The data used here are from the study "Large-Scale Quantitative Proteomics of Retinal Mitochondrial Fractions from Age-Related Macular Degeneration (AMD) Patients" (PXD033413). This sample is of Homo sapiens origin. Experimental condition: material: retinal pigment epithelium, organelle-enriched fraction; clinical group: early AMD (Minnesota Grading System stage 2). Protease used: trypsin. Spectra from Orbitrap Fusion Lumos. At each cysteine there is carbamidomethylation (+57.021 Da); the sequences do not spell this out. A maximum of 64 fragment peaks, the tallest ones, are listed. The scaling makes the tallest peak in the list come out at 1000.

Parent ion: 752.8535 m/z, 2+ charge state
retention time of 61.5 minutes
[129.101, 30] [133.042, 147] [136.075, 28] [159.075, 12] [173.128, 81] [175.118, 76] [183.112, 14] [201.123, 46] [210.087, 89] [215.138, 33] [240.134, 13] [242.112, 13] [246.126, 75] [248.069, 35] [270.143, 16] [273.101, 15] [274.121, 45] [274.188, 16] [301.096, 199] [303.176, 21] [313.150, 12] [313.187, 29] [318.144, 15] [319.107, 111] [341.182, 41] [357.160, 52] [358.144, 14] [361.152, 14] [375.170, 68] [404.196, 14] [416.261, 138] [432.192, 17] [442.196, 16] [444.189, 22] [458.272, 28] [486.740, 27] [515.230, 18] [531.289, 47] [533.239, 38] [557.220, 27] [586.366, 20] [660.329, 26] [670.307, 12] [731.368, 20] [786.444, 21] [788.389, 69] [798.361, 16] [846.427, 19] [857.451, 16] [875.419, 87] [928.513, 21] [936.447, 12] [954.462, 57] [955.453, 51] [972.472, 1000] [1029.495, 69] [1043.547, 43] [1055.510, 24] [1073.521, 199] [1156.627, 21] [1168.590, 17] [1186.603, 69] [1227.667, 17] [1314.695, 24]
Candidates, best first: {"ASCLTPSGAEDLQR": "99%"}
Mods: only the fixed ones
Molecular formula: C60H101N19O24S
Calculated mass: 1503.6988 Da
Intensity explained: 78%
Bond coverage: 12 of 13
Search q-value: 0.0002
Termini: one end was not made by the enzyme
Fragment annotation:
immonium C(cam)	133.042
b2	159.075
y1	175.118
LT internal	215.138
PSG internal	242.112
CL-CO internal	246.126
SC internal	248.069
CL internal	274.121
b3-H2O	301.096
y2	303.176
PSGA internal	313.150
b3	319.107
CLT-H2O internal	357.160
SCL internal	361.152
CLT internal	375.170
a4	404.196
y3	416.261
b4	432.192
PSGAE internal	442.196
y9(2+)	486.740
b5-H2O	515.230
y4	531.289
b5	533.239
PSGAED internal	557.220
y5	660.329
y6	731.368
y7	788.389
y8	875.419
y9-H2O	954.462
y9-NH3	955.453
y9	972.472
y10-H2O	1055.510
y10	1073.521
y11-H2O	1168.590
y11	1186.603